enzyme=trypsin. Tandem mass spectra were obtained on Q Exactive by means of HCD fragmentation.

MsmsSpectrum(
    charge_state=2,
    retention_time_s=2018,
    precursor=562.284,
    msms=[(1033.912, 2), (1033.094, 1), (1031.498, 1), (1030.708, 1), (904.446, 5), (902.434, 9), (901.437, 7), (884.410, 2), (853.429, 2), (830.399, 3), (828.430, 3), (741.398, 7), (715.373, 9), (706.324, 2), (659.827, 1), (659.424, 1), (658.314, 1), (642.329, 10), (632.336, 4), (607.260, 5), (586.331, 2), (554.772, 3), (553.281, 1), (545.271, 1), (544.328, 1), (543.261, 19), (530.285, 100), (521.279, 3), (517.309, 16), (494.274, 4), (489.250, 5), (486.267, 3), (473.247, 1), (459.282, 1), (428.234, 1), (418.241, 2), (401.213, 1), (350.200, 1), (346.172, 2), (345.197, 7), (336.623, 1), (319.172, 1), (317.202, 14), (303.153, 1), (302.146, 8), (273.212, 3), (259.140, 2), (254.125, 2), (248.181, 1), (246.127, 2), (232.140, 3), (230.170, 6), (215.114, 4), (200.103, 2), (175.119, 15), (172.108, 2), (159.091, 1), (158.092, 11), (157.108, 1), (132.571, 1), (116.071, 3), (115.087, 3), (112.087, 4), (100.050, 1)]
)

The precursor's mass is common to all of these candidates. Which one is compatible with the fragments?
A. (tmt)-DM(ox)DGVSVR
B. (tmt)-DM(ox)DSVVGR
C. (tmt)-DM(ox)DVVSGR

C - (tmt)-DM(ox)DVVSGR. Ion types: b and y; matched: 5 for A, 6 for B and 9 for C.

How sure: 0.99
Peaks accounted for: 112.087 -> imm R-NH3, 157.108 -> y1-H2O, 158.092 -> y1-NH3, 175.119 -> y1, 215.114 -> y2-NH3, 230.170 -> tag ion, 232.140 -> y2, 302.146 -> y3-NH3, 317.202 -> a1, 319.172 -> y3, 345.197 -> b1, 401.213 -> y4-NH3, 418.241 -> y4, 428.234 -> b2-CH4SO, 517.309 -> y5, 530.285 -> precursor-CH4SO 2+, 543.261 -> b3-CH4SO, 553.281 -> precursor-H2O 2+, 607.260 -> b3, 632.336 -> y6, 642.329 -> b4-CH4SO, 706.324 -> b4, 715.373 -> y7-CH4SO, 741.398 -> b5-CH4SO, 828.430 -> b6-CH4SO